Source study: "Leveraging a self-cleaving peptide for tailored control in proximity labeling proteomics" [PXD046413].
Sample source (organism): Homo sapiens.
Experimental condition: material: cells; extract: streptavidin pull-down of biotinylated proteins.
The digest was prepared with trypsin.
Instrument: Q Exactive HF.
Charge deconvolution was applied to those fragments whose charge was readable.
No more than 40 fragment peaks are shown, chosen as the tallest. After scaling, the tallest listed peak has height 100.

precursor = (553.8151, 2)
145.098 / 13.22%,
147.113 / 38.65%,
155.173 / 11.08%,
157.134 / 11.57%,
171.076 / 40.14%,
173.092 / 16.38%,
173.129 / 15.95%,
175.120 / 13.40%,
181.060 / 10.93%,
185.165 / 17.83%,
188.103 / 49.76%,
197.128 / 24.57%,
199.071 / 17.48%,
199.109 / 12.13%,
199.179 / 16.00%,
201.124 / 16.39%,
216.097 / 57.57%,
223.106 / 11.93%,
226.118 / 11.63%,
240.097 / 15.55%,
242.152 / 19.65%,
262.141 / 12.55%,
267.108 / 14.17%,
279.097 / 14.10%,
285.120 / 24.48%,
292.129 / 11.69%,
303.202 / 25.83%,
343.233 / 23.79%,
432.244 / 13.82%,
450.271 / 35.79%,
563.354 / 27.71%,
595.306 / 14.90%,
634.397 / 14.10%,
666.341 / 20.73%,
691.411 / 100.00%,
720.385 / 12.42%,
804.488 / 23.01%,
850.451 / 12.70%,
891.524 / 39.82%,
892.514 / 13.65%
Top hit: NTSLGAIFGVK (0.99)
Modifications: none | Formula: C50H83N13O15 | Monoisotopic mass: 1105.6132 Da | Mass error: +2.2 ppm | Bond coverage: 8 of 10 | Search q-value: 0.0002 | Protein match: Sulfide:quinone oxidoreductase, mitochondrial (SQOR, Q9Y6N5) | Location: 230-240 | Species: Homo sapiens | Measured neutral mass: 1105.616 Da | Peptide ends: one end was not made by the enzyme | Residues whose order the peaks leave open: N1-T2, G9-V10
Marked peaks:
145.098 / 13.22% (?),
147.113 / 38.65% (y1),
155.173 / 11.08% (?),
157.134 / 11.57% (?),
171.076 / 40.14% (?),
173.092 / 16.38% (?),
173.129 / 15.95% (int(SL-28)),
175.120 / 13.40% (?),
181.060 / 10.93% (?),
185.165 / 17.83% (?),
188.103 / 49.76% (a2),
197.128 / 24.57% (?),
199.071 / 17.48% (b2-17),
199.109 / 12.13% (?),
199.179 / 16.00% (?),
201.124 / 16.39% (int(SL)),
216.097 / 57.57% (b2),
223.106 / 11.93% (?),
226.118 / 11.63% (?),
240.097 / 15.55% (?),
242.152 / 19.65% (int(LGA)),
262.141 / 12.55% (?),
267.108 / 14.17% (?),
279.097 / 14.10% (?),
285.120 / 24.48% (b3-18),
292.129 / 11.69% (?),
303.202 / 25.83% (y3),
343.233 / 23.79% (?),
432.244 / 13.82% (?),
450.271 / 35.79% (y4),
563.354 / 27.71% (y5),
595.306 / 14.90% (?),
634.397 / 14.10% (y6),
666.341 / 20.73% (?),
691.411 / 100.00% (y7),
720.385 / 12.42% (?),
804.488 / 23.01% (y8),
850.451 / 12.70% (?),
891.524 / 39.82% (y9),
892.514 / 13.65% (?)